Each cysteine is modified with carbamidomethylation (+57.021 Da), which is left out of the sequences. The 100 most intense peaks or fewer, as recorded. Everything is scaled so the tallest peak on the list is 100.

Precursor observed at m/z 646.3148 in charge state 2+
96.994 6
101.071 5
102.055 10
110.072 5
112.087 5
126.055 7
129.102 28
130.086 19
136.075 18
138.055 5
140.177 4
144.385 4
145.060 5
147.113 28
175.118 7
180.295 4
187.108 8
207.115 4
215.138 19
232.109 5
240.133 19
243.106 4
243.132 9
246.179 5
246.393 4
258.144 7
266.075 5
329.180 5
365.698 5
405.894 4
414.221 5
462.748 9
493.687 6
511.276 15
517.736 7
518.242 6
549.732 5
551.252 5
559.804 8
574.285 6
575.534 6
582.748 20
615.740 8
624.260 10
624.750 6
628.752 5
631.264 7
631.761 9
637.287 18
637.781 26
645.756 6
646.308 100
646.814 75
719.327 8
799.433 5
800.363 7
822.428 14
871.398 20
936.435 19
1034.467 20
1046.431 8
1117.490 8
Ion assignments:
y1	147.113
y2	246.179
y8	800.363
y9	871.398
y10	1034.467
y10(2+)	517.736
y11(2+)	574.285
b2	145.060
b3	258.144
b11	1046.431
y1-H2O	129.102
y1-NH3	130.086
b3-H2O	240.133
parent-NH3(2+)	637.781
parent(2+)	646.308
internal-AGD(na)	266.075
imm. Y	136.075
y10(2+) iso1	518.242
parent(2+) iso1	646.814
Peptide: GSIYAGDVSSSVK plus a sodium ion in place of a proton (+21.982 Da), site not determined 0.90
Protein: Adhesion G protein-coupled receptor L1 (Adgrl1, Q80TR1) | Precursor neutral mass: 1290.615 Da

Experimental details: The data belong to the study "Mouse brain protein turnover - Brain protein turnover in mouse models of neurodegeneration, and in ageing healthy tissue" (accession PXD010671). Source species: Mus musculus. The sample was digested using trypsin. Mass spectrometer: Q Exactive. Fragmentation method: HCD.